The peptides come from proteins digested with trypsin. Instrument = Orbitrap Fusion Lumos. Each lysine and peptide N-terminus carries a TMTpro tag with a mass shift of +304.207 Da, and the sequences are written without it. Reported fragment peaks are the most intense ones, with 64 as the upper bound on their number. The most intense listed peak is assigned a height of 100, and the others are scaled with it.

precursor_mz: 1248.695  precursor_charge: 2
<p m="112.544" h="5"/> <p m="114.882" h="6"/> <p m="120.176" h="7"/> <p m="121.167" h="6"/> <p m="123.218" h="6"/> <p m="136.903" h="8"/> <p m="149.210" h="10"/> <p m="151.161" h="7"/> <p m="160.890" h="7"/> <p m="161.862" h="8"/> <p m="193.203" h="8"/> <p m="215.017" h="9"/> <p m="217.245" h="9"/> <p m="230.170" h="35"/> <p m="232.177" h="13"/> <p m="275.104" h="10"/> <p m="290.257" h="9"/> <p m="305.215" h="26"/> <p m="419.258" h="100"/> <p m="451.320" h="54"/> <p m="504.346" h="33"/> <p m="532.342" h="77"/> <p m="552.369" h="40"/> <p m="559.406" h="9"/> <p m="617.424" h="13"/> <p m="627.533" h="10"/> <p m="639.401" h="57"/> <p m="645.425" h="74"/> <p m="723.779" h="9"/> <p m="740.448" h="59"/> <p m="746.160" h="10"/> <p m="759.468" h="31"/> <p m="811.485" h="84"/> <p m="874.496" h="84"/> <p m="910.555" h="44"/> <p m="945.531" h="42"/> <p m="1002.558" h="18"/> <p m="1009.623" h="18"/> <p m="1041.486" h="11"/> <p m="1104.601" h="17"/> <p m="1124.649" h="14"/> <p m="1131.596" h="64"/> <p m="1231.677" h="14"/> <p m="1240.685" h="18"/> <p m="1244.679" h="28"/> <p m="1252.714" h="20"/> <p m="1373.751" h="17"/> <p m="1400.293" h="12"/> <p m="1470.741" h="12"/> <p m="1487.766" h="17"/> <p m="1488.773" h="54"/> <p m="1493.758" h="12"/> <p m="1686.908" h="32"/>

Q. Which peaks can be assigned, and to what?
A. 305.215 (cleaved tag) | 419.258 (b1) | 451.320 (y1) | 504.346 (a2) | 532.342 (b2) | 552.369 (y2) | 639.401 (y3) | 645.425 (b3) | 740.448 (y4) | 759.468 (b4) | 811.485 (y5) | 874.496 (b5) | 910.555 (y6) | 945.531 (b6) | 1002.558 (b7) | 1009.623 (y7) | 1124.649 (y8) | 1131.596 (b8) | 1244.679 (b9) | 1252.714 (y9) | 1470.741 (b11-NH3) | 1487.766 (b11)

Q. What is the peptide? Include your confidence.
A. NLINDAGEIQDVVATSTK
Estimated probability: 0.99

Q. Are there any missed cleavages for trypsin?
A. It has none.